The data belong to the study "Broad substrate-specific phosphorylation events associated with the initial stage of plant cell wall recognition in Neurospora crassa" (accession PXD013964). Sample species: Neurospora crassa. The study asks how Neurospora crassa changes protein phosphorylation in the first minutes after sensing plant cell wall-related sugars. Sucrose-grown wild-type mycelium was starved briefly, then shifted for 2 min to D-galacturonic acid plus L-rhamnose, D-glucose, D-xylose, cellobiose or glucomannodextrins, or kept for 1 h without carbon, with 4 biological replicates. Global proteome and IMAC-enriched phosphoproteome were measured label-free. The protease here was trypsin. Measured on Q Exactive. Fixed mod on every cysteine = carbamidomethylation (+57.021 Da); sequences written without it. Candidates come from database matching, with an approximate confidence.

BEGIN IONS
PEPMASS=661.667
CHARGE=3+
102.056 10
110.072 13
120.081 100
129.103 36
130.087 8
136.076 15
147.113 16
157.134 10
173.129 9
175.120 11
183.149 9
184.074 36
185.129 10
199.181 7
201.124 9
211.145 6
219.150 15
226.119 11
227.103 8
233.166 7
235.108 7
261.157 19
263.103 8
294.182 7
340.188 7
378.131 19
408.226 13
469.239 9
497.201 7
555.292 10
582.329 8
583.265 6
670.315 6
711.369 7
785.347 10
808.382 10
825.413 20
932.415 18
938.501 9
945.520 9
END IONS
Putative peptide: no reliable match